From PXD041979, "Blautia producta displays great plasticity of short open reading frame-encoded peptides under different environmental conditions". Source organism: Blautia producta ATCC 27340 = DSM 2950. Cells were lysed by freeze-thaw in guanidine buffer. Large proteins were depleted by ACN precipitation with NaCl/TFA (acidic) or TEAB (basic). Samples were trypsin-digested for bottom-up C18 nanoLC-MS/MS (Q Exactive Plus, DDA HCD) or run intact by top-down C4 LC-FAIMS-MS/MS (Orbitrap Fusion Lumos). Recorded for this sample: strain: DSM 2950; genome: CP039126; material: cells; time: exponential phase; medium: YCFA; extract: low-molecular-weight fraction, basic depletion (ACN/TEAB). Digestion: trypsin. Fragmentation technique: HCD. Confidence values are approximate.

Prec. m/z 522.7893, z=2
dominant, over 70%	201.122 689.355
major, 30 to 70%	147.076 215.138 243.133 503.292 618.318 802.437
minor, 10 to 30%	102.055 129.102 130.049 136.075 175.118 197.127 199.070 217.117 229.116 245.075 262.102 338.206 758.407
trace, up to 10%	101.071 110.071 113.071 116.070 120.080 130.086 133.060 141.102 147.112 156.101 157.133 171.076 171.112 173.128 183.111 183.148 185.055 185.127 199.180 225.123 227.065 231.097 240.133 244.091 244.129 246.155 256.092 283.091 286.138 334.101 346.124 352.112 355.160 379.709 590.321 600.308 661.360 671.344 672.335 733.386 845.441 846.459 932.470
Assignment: ELLADGTVAR (confidence 99%)
Molecular formula: C44H77N13O16; Mass error: +2.8 ppm; Bonds covered: 6 of 9; Source protein: 4Fe-4S ferredoxin (GXM18_18315, A0ABX6JEN8); Residues: 10-19; Species: Blautia producta; Precursor neutral mass: 1043.564 Da
Annotated peaks: {"a1+": 102.055, "int LA-CO": 157.133, "int VA": 171.112, "int TV-CO": 173.128, "y1+": 175.118, "int TV-H2O": 183.111, "int LA": 185.127, "int TV": 201.122, "a2+": 215.138, "b2-H2O+": 225.123, "b2+": 243.133, "int ADG": 244.091, "y2+": 246.155, "b3-H2O+": 338.206, "y5+": 503.292, "y6-H2O+": 600.308, "y6+": 618.318, "y7-H2O+": 671.344, "y7-NH3+": 672.335, "y7+": 689.355, "y8+": 802.437}